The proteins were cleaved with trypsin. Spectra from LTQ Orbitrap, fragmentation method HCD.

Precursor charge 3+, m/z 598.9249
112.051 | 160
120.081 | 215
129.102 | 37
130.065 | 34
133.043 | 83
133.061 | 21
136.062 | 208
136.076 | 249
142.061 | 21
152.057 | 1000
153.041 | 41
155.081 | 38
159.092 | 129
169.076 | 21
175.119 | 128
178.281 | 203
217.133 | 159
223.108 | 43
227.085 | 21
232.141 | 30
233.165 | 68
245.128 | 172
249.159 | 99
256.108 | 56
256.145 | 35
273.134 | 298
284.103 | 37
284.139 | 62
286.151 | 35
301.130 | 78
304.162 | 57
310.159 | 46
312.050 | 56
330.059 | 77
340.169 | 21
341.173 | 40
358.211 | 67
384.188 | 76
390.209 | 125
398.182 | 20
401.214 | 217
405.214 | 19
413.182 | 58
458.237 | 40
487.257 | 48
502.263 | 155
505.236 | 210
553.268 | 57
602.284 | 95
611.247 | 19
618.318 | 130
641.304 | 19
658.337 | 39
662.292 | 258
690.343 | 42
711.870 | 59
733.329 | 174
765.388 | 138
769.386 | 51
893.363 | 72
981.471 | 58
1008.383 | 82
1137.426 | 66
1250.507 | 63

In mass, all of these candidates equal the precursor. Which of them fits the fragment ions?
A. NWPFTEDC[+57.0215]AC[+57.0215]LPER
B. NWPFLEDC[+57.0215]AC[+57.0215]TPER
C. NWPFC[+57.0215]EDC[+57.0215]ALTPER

B - NWPFLEDC[+57.0215]AC[+57.0215]TPER.

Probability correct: 99%
Ion assignments:
* 273.134 = a2
* 662.292 = y5
* 401.214 = y3
* 120.081 = imm(F)
* 733.329 = y6
* 502.263 = y4
* 159.092 = imm(W)
* 175.119 = y1
* 602.284 = int. PFLED
* 133.043 = imm(C(cam))
* 1008.383 = y8
* 301.130 = b2
* 384.188 = y3-NH3
* 893.363 = y7
* 358.211 = int. PFL
* 1137.426 = y9
* 1250.507 = y10
* 304.162 = y2
* 487.257 = int. PFLE
* 658.337 = b5
* 284.103 = b2-NH3
* 286.151 = y2-H2O
* 398.182 = b3
* 641.304 = b5-NH3